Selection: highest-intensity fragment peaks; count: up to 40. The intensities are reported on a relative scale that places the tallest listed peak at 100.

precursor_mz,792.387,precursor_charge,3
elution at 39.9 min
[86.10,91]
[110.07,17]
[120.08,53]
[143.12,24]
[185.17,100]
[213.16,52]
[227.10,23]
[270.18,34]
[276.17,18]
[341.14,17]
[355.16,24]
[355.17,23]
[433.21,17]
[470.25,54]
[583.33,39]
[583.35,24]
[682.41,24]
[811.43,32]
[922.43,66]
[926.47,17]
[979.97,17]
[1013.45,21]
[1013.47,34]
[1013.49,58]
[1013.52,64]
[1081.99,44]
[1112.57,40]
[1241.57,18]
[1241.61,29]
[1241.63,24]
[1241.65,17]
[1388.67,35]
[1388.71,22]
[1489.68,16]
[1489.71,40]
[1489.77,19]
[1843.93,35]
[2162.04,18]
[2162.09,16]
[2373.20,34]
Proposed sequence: VLGFDPEQTFEVSDEVIGHTR [very strong]
PTMs: none
Chemical formula: C105H159N27O36
Theoretical neutral mass: 2374.1441 Da
Bonds covered: 15 of 20
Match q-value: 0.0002
Measured neutral mass: 2374.139 Da
Order not shown by the fragments: V1-L2, P6-Q8, G18-H19, T20-R21
Ion assignments:
86.10,L/I immonium
110.07,H immonium
185.17,a2
213.16,b2
227.10,int(PE)
270.18,b3
276.17,y2
433.21,int(LGFD)
470.25,y4
583.33,y5
682.41,y6
811.43,y7
922.43,y16 2+
926.47,y8
979.97,y17 2+
1013.49,y9
1081.99,y19 2+
1112.57,y10
1241.61,y11
1388.67,y12
1489.71,y13

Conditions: The sample was prepared from Streptomyces globisporus. Recorded for this sample: material: mycelium; setting: rhizosphere isolate of wild medicinal plants; medium: ISP-4 broth; time: 3 days growth; extract: intracellular proteins, tryptic digest. The peptides result from digestion with trypsin. Instrument | TripleTOF 5600.